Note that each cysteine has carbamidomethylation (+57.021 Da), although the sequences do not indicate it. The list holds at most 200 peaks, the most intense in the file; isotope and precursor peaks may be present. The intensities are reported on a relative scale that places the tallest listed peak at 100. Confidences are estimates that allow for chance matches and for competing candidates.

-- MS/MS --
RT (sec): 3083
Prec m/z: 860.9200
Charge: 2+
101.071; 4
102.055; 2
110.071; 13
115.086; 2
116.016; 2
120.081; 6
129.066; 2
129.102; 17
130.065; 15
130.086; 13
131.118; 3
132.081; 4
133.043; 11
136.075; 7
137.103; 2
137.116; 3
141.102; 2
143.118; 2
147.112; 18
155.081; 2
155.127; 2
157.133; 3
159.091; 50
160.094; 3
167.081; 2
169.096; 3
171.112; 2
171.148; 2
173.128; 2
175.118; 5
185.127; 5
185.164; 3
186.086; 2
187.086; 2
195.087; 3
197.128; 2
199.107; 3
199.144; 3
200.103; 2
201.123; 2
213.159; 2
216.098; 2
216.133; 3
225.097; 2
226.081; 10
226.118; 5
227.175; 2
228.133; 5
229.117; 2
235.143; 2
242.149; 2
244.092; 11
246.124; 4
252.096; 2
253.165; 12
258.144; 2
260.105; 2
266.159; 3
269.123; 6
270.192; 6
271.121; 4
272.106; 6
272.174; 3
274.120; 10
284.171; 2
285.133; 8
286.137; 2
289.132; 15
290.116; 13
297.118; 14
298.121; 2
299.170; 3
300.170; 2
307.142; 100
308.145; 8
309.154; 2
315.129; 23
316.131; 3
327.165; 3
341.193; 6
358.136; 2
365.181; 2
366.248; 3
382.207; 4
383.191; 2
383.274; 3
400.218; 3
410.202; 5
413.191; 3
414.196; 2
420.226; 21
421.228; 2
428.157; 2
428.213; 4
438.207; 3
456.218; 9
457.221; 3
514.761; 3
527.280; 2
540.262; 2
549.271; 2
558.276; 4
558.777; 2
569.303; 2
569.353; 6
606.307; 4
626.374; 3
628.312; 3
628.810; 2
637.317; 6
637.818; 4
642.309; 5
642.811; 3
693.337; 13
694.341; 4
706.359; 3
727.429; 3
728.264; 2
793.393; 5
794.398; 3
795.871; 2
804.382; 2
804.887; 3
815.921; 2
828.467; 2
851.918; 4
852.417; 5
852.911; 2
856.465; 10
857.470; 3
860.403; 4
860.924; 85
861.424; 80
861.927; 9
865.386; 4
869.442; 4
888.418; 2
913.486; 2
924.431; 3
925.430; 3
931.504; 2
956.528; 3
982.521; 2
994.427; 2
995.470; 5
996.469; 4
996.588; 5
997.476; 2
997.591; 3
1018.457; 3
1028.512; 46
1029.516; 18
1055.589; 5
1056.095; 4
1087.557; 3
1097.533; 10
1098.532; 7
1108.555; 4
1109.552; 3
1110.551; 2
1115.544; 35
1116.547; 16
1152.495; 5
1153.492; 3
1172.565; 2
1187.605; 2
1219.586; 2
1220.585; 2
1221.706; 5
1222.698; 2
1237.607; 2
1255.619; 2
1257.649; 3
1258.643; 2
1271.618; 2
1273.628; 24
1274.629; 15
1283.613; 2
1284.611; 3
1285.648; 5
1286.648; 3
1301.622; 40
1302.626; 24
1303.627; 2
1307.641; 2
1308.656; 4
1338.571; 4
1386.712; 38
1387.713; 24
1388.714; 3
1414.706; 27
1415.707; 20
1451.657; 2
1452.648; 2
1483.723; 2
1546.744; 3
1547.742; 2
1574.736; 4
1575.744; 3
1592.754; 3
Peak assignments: {"147.112": "y1", "307.142": "y2", "420.226": "y3", "606.307": "y4", "693.337": "y5", "865.386": "y7", "994.427": "y8", "1152.495": "y10", "1338.571": "y11", "1451.657": "y12", "804.382": "y13++", "270.192": "b2", "383.274": "b3", "569.353": "b4", "626.374": "b5", "727.429": "b6", "856.465": "b7", "913.486": "b8", "1028.512": "b9", "514.761": "b9++", "1115.544": "b10", "558.276": "b10++", "1301.622": "b11", "1414.706": "b12", "1574.736": "b13", "129.102": "y1-H2O", "130.086": "y1-NH3", "289.132": "y2-H2O", "290.116": "y2-NH3", "795.871": "y13-NH3++", "253.165": "b2-NH3", "366.248": "b3-NH3", "1097.533": "b10-H2O", "549.271": "b10-H2O++", "1283.613": "b11-H2O", "642.309": "b11-H2O++", "828.467": "a7", "1087.557": "a10", "1273.628": "a11", "1386.712": "a12", "1546.744": "a13", "851.918": "p-H2O++", "852.417": "p-NH3++", "860.924": "p++", "246.124": "int. SW-CO", "272.174": "int. IW-CO", "274.120": "int. SW", "300.170": "int. IW", "102.055": "imm E", "133.043": "imm C(cam)", "159.091": "imm W", "160.094": "imm W iso1", "308.145": "y2 iso1", "421.228": "y3 iso1", "558.777": "b10++ iso1", "642.811": "b11-H2O++ iso1", "694.341": "y5 iso1", "804.887": "y13++ iso1", "852.911": "p-NH3++ iso1", "857.470": "b7 iso1", "861.424": "p++ iso1", "861.927": "p++ iso2", "1029.516": "b9 iso1", "1098.532": "b10-H2O iso1", "1116.547": "b10 iso1", "1153.492": "y10 iso1", "1274.629": "a11 iso1", "1284.611": "b11-H2O iso1", "1302.626": "b11 iso1", "1303.627": "b11 iso2", "1387.713": "a12 iso1", "1388.714": "a12 iso2", "1415.707": "b12 iso1", "1452.648": "y12 iso1", "1547.742": "a13 iso1", "1575.744": "b13 iso1"}
Top hit: IRIWGTEGDSWICK (strong)
Chemical formula: C77H117N21O22S | Monoisotopic mass: 1719.8403 Da | Mass error: -8.6 ppm | Intensity explained: 69% | Protein match: Probable cytosolic iron-sulfur protein assembly protein CIAO1 (CIAO1, O76071) | Residues: 40-53 | Taxon: Homo sapiens | Order not fixed by the main ion series: none

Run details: Origin (species): Homo sapiens. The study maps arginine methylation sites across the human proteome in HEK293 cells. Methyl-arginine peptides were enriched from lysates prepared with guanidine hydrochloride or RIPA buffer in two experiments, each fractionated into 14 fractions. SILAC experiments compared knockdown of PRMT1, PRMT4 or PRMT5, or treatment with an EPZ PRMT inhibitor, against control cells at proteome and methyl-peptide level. Sample details: strain: HEK293; material: cells; extract: total proteome; method: SILAC labelling; fraction: 12. Digestion was done with trypsin. The data were collected using HCD fragmentation.